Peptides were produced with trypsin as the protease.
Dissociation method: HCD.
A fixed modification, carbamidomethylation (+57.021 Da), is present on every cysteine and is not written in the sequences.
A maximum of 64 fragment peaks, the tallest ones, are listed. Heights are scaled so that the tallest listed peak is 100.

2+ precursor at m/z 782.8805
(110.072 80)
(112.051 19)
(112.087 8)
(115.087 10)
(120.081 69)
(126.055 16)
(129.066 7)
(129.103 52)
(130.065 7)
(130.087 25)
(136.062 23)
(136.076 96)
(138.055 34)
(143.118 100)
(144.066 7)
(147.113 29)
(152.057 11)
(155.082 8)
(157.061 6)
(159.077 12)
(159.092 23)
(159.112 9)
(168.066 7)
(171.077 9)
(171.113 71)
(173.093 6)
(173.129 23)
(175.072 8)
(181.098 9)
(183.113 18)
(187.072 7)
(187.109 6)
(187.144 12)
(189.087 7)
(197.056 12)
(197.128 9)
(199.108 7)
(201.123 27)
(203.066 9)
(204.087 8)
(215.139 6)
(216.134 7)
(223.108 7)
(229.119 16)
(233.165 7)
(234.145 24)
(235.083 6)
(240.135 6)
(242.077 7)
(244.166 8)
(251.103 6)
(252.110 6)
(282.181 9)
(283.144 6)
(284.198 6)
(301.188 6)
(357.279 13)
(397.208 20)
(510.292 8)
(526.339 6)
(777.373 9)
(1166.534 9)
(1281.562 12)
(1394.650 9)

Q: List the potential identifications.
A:
1) AVLDSDGSYFLYSK (99%)

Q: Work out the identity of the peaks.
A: Imm-F 120.081, y1-18 129.103, y1-17 130.087, Imm-Y 136.076, a2 143.118, y1 147.113, b2 171.113, int. DS-28 175.072, int. LD-28 201.123, int. DS 203.066, y2-18 216.134, int. SY-28 223.108, int. LD 229.119, y2 234.145, int. SY 251.103, b3 284.198, y3 397.208, y4 510.292, y10 1166.534, y11 1281.562, y12 1394.650

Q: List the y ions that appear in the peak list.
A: y1, y2, y3, y4, y10, y11 and y12.